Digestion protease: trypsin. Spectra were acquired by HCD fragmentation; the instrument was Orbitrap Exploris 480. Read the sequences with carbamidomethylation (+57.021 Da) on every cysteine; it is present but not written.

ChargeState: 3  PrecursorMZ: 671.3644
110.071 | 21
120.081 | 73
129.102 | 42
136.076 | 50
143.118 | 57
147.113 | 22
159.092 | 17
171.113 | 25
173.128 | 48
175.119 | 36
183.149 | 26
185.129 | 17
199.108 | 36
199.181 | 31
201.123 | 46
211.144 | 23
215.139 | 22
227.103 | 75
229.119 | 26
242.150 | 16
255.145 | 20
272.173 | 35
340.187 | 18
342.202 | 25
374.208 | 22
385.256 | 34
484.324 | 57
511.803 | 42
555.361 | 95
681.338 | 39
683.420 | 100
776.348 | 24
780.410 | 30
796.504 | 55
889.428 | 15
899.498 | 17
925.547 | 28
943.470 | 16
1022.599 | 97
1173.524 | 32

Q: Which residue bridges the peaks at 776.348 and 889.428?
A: The distance between the peaks is 113.080, which fits the residue mass of leucine or isoleucine (L/I), 113.084.

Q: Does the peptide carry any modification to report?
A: Yes, the peptide has oxidation on M4.

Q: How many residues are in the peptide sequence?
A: 18 residues in total.

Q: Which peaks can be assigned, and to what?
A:
175.119	y1 +R
272.173	y2 +P
385.256	y3 +L
484.324	y4 +V
555.361	y5 +A
683.420	y6 +Q
796.504	y7 +I
925.547	y8 +E
1022.599	y9 +P
511.803	y9++
201.123	b2 +SL
776.348	b7
889.428	b8 +L
255.145	y2-NH3
173.128	a2
143.118	int(GL-CO)
171.113	int(GL)
183.149	int(LP-CO)
199.108	int(TP)
211.144	int(LP)
215.139	int(LT)
227.103	int(PE)
242.150	int(IQ)
340.187	int(PEI)

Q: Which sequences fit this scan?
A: SLEM(+15.99)GLELTPEIQAVLPR, secure

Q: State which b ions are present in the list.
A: b2, b7 and b8.

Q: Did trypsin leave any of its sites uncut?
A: No.

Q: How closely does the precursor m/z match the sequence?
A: A theoretical m/z of 671.3626 puts the error at +2.7 ppm.

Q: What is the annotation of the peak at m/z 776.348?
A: The peak at m/z 776.348 comes from b7, that is, the first 7 residues (SLEMGLE), charge 1+.